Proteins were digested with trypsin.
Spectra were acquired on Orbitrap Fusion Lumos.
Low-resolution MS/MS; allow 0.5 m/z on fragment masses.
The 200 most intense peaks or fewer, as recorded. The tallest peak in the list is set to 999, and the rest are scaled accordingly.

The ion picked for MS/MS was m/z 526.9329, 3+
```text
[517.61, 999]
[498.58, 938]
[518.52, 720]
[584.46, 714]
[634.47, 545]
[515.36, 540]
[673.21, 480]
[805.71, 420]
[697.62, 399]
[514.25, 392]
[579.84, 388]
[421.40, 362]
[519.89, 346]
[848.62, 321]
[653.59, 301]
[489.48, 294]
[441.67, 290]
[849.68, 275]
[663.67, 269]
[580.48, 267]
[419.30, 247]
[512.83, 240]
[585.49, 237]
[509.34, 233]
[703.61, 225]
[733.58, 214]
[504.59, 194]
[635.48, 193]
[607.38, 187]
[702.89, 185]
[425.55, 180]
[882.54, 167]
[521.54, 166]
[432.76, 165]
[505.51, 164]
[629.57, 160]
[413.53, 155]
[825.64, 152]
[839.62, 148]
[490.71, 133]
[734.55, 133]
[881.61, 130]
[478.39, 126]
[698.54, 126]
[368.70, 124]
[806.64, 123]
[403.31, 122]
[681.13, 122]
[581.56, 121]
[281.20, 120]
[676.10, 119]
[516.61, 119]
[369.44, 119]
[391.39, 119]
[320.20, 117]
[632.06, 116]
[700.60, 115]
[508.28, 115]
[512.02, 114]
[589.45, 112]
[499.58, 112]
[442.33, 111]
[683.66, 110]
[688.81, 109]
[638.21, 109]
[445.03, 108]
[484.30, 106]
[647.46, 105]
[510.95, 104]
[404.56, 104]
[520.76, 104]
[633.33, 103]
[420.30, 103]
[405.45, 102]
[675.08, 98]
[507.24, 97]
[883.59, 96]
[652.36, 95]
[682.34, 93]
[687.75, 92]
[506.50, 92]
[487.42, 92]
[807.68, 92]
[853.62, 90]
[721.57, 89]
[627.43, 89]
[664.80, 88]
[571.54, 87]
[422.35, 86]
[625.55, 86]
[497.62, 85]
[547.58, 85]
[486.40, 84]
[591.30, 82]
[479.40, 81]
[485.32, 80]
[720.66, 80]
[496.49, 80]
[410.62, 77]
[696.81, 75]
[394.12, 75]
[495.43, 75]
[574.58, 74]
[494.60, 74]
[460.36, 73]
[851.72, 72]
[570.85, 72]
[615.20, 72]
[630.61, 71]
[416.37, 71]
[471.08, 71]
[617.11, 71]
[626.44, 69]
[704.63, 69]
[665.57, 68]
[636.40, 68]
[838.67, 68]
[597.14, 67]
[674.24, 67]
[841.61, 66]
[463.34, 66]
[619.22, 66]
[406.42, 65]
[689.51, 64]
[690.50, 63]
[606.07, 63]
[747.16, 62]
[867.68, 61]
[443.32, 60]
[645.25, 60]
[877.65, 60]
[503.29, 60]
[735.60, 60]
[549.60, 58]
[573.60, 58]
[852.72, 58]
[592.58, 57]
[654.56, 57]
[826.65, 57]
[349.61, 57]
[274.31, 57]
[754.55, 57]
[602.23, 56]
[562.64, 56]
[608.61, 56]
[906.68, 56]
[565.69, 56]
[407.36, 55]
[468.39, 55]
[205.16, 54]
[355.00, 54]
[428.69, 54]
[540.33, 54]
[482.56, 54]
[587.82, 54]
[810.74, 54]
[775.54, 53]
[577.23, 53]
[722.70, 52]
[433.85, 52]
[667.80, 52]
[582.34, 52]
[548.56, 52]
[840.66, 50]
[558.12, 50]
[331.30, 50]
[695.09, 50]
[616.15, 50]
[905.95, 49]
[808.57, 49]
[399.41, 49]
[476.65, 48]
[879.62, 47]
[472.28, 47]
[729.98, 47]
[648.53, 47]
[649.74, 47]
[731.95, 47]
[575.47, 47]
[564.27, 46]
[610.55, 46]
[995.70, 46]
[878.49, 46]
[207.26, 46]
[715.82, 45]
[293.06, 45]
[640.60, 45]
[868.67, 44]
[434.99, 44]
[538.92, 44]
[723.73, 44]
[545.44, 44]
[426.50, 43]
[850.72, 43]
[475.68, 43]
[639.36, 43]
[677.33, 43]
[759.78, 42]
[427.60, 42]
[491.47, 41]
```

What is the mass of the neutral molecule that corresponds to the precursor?
Result 1577.777 Da; calc: (m/z − 1.00728) × 3.

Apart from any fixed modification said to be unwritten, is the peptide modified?
No.

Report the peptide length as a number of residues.
The peptide is 14 residues long.

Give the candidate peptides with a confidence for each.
{"HNPGGGSFQLYFVR": 0.99}

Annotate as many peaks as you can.
274.31: y2+, 421.40: y3+, 584.46: y4+, 697.62: y5+, 825.64: y6+, 721.57: y13++, 463.34: b5+, 607.38: b7+, 882.54: b9+, 498.58: b10++, 579.84: b11++, 653.59: b12++, 422.35: y3+ iso1, 585.49: y4+ iso1, 698.54: y5+ iso1, 826.65: y6+ iso1, 883.59: b9+ iso1

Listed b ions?
b5, b7, b9, b10, b11 and b12.